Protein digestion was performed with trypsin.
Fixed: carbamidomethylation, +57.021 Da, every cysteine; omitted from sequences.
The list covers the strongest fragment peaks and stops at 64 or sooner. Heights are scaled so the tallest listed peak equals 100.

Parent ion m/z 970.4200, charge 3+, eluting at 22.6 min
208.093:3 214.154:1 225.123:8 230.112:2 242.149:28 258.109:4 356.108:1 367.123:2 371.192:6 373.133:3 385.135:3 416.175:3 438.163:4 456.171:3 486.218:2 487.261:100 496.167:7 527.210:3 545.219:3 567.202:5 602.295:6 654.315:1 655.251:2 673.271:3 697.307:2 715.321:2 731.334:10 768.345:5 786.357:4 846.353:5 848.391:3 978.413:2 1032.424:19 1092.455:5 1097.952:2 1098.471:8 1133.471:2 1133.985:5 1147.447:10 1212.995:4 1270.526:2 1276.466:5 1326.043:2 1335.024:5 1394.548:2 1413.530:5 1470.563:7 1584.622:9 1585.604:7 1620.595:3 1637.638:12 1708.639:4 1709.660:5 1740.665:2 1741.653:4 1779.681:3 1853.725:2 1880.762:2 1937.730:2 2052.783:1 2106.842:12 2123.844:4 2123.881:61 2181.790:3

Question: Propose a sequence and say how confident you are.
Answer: {"IQEDGTAAPATNGVNGHEDGEDEDPSQR": "99%"}

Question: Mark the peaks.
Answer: 214.154 a2, 225.123 b2-NH3, 230.112 int GTA, 242.149 b2, 258.109 int QE, 371.192 b3, 373.133 int QED, 486.218 b4, 487.261 y4, 602.295 y5, 697.307 b7-H2O, 715.321 b7, 731.334 y6, 768.345 b8-H2O, 786.357 b8, 846.353 y7, 978.413 y18++, 1032.424 y9, 1097.952 y21++, 1133.471 y22++, 1147.447 y10, 1326.043 y26-NH3++, 1413.530 y12, 1470.563 y13, 1584.622 y14, 2106.842 y20-NH3, 2123.881 y20

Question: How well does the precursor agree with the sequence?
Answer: We calculate m/z 970.4187, so the error is +1.3 ppm.

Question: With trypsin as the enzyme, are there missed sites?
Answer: No.